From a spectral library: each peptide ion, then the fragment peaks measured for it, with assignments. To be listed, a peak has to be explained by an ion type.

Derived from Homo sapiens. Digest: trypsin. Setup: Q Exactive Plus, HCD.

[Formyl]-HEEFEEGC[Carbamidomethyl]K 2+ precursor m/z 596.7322
102.055 : 22% = immonium E; 110.072 : 100% = immonium H; 129.102 : 74% = y1-H2O; 130.086 : 51% = y1-NH3;
133.043 : 27% = immonium C(cam); 138.066 : 22% = a1; 147.113 : 72% = y1; 166.061 : 95% = b1;
241.082 : 11% = internal-EE-H2O; 259.093 : 11% = internal-EE; 267.108 : 34% = a2; 277.093 : 13% = b2-H2O;
295.103 : 52% = b2; 307.143 : 24% = y2; 364.165 : 46% = y3; 396.151 : 11% = a3;
424.145 : 28% = b3; 475.196 : 12% = y4-H2O; 493.206 : 19% = y4; 571.217 : 15% = b4;
587.721 : 23% = precursor-H2O²⁺; 622.250 : 11% = y5; 682.242 : 10% = b5-H2O; 700.255 : 14% = b5;
769.311 : 30% = y6; 898.364 : 28% = y7; 1027.402 : 18% = y8
Confidence in the match: probable